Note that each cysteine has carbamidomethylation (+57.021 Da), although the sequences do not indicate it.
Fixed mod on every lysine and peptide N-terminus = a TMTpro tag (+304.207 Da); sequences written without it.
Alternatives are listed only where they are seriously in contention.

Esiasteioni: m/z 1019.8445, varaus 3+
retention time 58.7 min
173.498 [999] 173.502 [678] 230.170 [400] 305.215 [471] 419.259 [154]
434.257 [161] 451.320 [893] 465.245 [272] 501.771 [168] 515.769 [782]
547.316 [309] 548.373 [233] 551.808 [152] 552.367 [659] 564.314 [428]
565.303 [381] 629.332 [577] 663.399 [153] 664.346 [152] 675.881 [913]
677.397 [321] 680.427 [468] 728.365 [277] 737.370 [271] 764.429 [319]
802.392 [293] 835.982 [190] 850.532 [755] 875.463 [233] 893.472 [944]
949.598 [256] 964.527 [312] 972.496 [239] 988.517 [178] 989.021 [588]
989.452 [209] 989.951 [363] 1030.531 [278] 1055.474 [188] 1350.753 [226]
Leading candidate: CVISEHVQSEETCGGMVGIQTK, 99%
Modifications: only the fixed ones
Theoretical neutral mass: 3056.5226 Da
Intensity explained: 59%
Bonds covered: 15 of 21
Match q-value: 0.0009
Source protein: Gasdermin E (Gsdme, F1MAG0)
Location: 168-189
Species: Rattus norvegicus
Fragment ions: whole tag 305.22, y1 451.32, b1 465.25, b6^2 515.77, y2 552.37, b2 564.31, b7^2 565.30, b8^2 629.33, y3-NH3 663.40, b3 677.40, y3 680.43, b10-H2O^2 728.37, b10^2 737.37, b4 764.43, y5 850.53, b5-H2O 875.46, b5 893.47, y6 949.60, b15^2 989.45, b15^2 iso1 989.95, b6 1030.53

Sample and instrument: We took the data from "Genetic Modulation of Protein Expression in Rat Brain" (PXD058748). The sample was sourced from Rattus norvegicus. Digestion: trypsin. Spectra were acquired by HCD fragmentation; the instrument was Orbitrap Fusion.